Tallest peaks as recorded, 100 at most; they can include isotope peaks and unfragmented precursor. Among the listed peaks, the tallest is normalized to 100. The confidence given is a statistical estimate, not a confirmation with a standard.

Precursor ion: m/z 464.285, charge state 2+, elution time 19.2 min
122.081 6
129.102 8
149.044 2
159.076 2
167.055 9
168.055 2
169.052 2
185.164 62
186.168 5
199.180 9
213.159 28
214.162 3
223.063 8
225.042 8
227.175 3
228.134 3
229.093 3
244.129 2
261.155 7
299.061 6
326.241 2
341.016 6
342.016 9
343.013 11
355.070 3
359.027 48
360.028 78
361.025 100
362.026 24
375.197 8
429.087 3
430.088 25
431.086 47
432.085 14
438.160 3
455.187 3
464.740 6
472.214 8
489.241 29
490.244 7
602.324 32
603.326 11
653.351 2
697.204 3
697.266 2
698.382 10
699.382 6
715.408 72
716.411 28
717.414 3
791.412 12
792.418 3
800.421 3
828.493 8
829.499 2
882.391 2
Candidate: VIIINNNK (0.99)
Monoisotopic mass: 926.5549 Da
Intensity explained: 42%
Source protein: Tetratricopeptide repeat domain-containing protein (SS50377_14269, V6LN96)
Protein positions: 289-296
Species: Spironucleus salmonicida
Residues whose order the peaks leave open: N7-K8
What each peak is: 261.155 = y(2), 375.197 = y(3), 489.241 = y(4), 602.324 = y(5), 715.408 = y(6), 828.493 = y(7), 213.159 = b(2), 326.241 = b(3), 129.102 = y(1)-H2O, 244.129 = y(2)-NH3, 472.214 = y(4)-NH3, 698.382 = y(6)-NH3, 185.164 = a(2), 186.168 = a(2) iso1, 214.162 = b(2) iso1, 490.244 = y(4) iso1, 603.326 = y(5) iso1, 699.382 = y(6)-NH3 iso1, 716.411 = y(6) iso1, 717.414 = y(6) iso2, 829.499 = y(7) iso1

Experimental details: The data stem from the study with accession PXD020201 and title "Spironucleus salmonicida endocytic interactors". Sample from Spironucleus salmonicida. Sample conditions: extract: native anti-HA co-immunoprecipitation eluate. The proteins were cleaved with trypsin. Instrument: Orbitrap Fusion Lumos.